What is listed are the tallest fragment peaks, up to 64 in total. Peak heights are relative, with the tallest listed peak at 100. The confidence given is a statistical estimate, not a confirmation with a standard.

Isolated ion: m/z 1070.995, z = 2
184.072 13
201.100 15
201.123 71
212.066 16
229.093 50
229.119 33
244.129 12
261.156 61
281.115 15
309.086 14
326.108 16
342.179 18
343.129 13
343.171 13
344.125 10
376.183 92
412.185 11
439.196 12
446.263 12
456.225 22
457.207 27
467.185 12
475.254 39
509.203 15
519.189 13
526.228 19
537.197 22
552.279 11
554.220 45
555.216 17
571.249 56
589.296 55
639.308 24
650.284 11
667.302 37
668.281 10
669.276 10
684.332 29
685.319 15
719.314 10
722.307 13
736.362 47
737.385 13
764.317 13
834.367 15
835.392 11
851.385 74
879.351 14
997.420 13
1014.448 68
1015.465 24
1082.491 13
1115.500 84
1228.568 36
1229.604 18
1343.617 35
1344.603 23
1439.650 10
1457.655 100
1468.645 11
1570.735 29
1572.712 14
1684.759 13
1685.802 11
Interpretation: DINNNINDLTYDFNVDNK [99%]
Mods: none; Chemical formula: C91H137N25O35; Backbone bonds with an ion: 14 of 17; Residues whose order the peaks leave open: D1-I2, N17-K18
Fragment annotation:
m/z 261.16: y2 +NK
m/z 376.18: y3 +D
m/z 475.25: y4 +V
m/z 589.30: y5 +N
m/z 736.36: y6 +F
m/z 851.39: y7 +D
m/z 1014.45: y8 +Y
m/z 1115.50: y9 +T
m/z 1228.57: y10 +L
m/z 1343.62: y11 +D
m/z 1457.66: y12 +N
m/z 1570.74: y13 +I
m/z 1684.76: y14 +N
m/z 229.12: b2 +DI
m/z 457.21: b4 +NN
m/z 571.25: b5 +N
m/z 684.33: b6 +I
m/z 244.13: y2-NH3
m/z 834.37: y7-NH3
m/z 997.42: y8-NH3
m/z 1439.65: y12-H2O
m/z 439.20: b4-H2O
m/z 554.22: b5-NH3
m/z 667.30: b6-NH3
m/z 201.12: a2
m/z 201.10: int(NN-CO)
m/z 229.09: int(NN)
m/z 342.18: int(INN)

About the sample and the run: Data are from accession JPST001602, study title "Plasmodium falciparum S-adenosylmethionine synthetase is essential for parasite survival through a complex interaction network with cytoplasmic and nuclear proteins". Experimental condition: organism: Plasmodium falciparum; strain: NF54; extract: streptavidin pull-down of biotinylated proteins; method: nanoLC-MS/MS Orbitrap Exploris 480 DDA positive mode. The proteins underwent trypsin digestion. Fragmentation was done with HCD.